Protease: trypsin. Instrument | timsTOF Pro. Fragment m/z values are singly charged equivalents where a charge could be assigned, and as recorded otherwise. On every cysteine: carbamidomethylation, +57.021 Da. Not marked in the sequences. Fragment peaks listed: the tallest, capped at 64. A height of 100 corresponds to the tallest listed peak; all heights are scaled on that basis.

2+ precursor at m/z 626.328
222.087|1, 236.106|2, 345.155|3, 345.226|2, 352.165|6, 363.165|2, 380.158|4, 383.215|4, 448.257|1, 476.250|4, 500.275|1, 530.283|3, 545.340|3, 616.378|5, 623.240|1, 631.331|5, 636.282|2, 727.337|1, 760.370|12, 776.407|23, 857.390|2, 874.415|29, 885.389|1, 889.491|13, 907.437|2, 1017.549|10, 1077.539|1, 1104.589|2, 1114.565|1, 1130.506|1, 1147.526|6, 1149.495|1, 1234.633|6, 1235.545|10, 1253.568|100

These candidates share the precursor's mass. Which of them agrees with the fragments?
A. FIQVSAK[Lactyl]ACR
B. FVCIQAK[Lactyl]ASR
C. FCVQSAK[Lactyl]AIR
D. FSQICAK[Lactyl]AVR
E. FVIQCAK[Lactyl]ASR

FSQICAK[Lactyl]AVR, option D.

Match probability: 90%
Fragment assignments: 345.226 = y3 +AVR | 545.340 = y4 +K[Lactyl] | 616.378 = y5 +A | 776.407 = y6 +C | 889.491 = y7 +I | 1017.549 = y8 +Q | 1104.589 = y9 +S | 363.165 = b3 +FSQ | 476.250 = b4 +I | 636.282 = b5 +C | 907.437 = b7 +AK[Lactyl] | 1077.539 = b9 +AV | 345.155 = b3-H2O | 448.257 = a4